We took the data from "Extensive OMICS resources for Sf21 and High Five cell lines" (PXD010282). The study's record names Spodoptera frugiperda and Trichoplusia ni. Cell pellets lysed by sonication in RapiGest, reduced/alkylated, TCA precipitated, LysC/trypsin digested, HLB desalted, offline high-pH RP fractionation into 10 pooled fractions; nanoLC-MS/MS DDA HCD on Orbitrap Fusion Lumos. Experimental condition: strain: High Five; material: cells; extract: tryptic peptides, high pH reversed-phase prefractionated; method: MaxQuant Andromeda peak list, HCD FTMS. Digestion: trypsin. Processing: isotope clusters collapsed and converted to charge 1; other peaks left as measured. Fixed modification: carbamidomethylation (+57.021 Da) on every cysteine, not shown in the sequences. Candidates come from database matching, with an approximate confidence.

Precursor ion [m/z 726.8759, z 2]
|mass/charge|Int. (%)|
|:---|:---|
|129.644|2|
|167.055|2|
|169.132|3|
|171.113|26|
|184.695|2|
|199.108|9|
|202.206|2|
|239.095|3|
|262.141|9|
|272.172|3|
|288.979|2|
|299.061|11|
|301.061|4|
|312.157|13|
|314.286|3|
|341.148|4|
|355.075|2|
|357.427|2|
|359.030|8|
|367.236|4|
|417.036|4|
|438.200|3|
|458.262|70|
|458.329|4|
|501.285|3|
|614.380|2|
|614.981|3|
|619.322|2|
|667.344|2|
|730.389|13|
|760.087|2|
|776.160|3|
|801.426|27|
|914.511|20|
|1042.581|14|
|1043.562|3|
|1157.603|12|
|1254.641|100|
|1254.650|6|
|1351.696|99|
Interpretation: TPPDQLATQTQPR
Conf.: high, 99%
Close rivals: none in contention
Precursor mass error: +0.3 ppm
Matched intensity: 66%
Backbone bonds with an ion: 9 of 12
Protein's organism: Trichoplusia ni
Observed mass: 1451.737 Da
Order not fixed by the main ion series: T8-Q9, T10-Q11, P12-R13
Assignments:
272.172 → y(2)
501.285 → y(4)
730.389 → y(6)
801.426 → y(7)
914.511 → y(8)
1042.581 → y(9)
1157.603 → y(10)
1254.641 → y(11)
1351.696 → y(12)
199.108 → b(2)
619.322 → y(11)-NH3²⁺
667.344 → y(12)-H2O²⁺
171.113 → a(2)
341.148 → int(PDQ)
438.200 → int(PPDQ)